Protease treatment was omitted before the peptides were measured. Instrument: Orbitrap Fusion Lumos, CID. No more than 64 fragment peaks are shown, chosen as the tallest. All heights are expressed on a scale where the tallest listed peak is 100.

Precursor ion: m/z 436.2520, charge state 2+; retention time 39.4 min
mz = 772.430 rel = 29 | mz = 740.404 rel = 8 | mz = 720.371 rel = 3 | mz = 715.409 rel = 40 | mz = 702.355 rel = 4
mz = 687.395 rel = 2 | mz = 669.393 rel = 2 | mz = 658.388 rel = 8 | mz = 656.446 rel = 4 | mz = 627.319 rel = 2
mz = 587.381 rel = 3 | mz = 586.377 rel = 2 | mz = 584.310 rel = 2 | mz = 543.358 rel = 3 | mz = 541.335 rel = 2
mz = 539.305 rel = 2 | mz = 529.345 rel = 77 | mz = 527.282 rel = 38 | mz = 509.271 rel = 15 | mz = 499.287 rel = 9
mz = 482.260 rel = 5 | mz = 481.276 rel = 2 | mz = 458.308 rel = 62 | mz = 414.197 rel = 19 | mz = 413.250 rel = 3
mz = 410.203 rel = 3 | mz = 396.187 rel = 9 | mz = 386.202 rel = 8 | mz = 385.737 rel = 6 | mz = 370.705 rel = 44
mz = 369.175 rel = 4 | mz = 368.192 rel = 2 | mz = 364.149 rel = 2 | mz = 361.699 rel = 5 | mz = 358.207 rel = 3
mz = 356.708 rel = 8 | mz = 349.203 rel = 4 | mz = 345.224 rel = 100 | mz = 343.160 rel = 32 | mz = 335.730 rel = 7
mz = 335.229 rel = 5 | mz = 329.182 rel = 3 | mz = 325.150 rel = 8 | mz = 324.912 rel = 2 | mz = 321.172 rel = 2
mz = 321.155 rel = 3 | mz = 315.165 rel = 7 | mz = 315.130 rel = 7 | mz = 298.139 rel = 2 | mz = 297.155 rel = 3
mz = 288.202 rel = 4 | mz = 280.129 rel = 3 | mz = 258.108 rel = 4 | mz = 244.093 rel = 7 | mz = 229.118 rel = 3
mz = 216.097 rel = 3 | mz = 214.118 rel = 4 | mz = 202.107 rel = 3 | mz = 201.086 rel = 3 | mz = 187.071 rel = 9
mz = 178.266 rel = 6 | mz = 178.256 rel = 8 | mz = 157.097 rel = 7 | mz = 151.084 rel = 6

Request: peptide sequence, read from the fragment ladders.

For the precursor at m/z 436.2520 in charge state 2+, the neutral mass is 870.489 Da.

y ions, from the C-terminus, starting at water plus a proton (19.018):
y2 288.202: +269.184 = maybe L/I + R; order not shown
y3 345.224: +57.022 = G
y4 458.308: +113.084 = L/I
y5 529.345: +71.037 = A
y6 658.388: +129.043 = E
y7 715.409: +57.021 = G
y8 772.430: +57.021 = G
From the last y ion up to MH+: 99.07 = V

Take a proton (1.007) as the start and read the b series from the N-terminus:
b ion 157.097: +156.090 = maybe R, or G + V; order not shown
b ion 214.118: +57.021 = G
b ion 343.160: +129.042 = E
b ion 414.197: +71.037 = A
b ion 527.282: +113.085 = L/I
b ion 740.404: +213.122 = maybe G + R, or N + V; order not shown
Subtract the last b ion from the whole peptide (MH+, less water): 113.08 = L/I

The complement of y 288.202 lies 156.10 from b 740.404: R

Spectrum assigned to VGGEALGRL (calc. 870.492 Da). Caveat: nothing in these steps tells L from I.

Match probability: 99%
Peaks accounted for:
- b2, 157.10
- internal GE, 187.07
- internal EA, 201.09
- b3, 214.12
- internal GGE, 244.09
- internal GEA, 258.11
- y2, 288.20
- internal GGEA, 315.13
- a4, 315.17
- b4-H2O, 325.15
- b4, 343.16
- y3, 345.22
- y7-H2O^2, 349.20
- y7^2, 358.21
- b8-H2O^2, 361.70
- b8^2, 370.71
- a5, 386.20
- b5-H2O, 396.19
- b5, 414.20
- y4, 458.31
- a6, 499.29
- b6-H2O, 509.27
- b6, 527.28
- y5, 529.35
- y6, 658.39
- y7, 715.41
- b8, 740.40
- y8, 772.43